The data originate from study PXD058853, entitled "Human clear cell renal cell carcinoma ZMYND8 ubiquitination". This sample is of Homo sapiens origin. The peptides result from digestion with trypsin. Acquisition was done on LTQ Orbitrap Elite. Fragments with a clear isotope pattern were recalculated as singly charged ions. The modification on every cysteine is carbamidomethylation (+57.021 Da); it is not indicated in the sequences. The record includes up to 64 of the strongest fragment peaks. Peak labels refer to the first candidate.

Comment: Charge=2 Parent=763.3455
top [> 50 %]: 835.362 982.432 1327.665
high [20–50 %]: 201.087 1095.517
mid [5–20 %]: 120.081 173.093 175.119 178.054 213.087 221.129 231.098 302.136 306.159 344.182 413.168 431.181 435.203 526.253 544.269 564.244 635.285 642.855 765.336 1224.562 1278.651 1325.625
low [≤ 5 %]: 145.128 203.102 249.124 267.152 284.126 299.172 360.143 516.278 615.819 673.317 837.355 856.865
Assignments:
mz,ion
120.081,immonium F
173.093,a2
175.119,y1
201.087,b2
203.102,internal ET-CO
213.087,internal ET-H2O
231.098,internal ET
284.126,b3-H2O
302.136,b3
306.159,y2
344.182,internal TEL
360.143,internal ETE
413.168,b4-H2O
431.181,b4
435.203,y3
526.253,b5-H2O
544.269,b5
564.244,y4
635.285,y5
673.317,b6-H2O
835.362,y7
982.432,y8
1095.517,y9
1224.562,y10
1325.625,y11
Peptide call: AETELFAEAEEMR
Reliability: 0.99
Molecular formula: C64H100N16O25S
Calculated mass: 1524.6766 Da
Precursor mass error: -0.1 ppm
Matched intensity: 74%
Bond coverage: 10 of 12
Protein match: Myosin-10 (MYH10, P35580)
Organism: Homo sapiens
Precursor neutral mass: 1524.676 Da
Specificity: one end was not made by the enzyme
Order not fixed by the main ion series: A1-E2, A7-E8